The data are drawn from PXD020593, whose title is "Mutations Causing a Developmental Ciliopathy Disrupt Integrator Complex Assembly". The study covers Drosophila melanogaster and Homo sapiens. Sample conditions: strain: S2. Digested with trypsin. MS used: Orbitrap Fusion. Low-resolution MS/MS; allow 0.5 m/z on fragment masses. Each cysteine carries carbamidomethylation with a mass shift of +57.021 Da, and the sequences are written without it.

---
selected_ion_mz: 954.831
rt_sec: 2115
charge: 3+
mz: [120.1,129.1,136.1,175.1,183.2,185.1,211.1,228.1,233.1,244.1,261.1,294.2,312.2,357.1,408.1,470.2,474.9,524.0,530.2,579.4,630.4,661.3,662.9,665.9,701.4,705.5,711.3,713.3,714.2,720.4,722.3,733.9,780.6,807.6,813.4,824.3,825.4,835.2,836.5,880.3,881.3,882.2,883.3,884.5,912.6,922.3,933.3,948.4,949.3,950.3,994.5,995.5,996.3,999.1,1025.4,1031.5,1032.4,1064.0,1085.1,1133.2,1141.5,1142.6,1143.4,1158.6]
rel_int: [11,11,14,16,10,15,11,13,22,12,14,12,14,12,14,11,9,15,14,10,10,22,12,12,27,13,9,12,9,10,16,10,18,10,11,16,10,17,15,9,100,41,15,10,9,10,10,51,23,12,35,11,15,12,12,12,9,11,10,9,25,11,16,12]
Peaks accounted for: 175.1 [y1], 530.2 [y4], 661.3 [y5], 824.3 [y6], 881.3 [y7], 994.5 [y8], 1141.5 [y9], 701.4 [y11++], 228.1 [b2], 357.1 [b3], 470.2 [b4], 720.4 [b6], 948.4 [b8], 474.9 [b8++], 630.4 [b11++], 722.3 [b13-H2O++], 120.1 [Imm-F], 136.1 [Imm-Y], 825.4 [y6 M+1], 882.2 [y7 M+1], 949.3 [b8 M+1], 995.5 [y8 M+1], 1142.6 [y9 M+1]
What it could be:
- VQEIIHDLPLTTTPYFLGYMNQLR	99%
PTMs: none
Monoisotopic mass: 2861.4786 Da
Explained intensity: 50%
Backbone bonds with an ion: 14 of 23
Observed mass: 2861.471 Da
Residues whose order the peaks leave open: V1-Q2, I5-H6, D7-L8, P9-T11, P14-Y15, N21-L23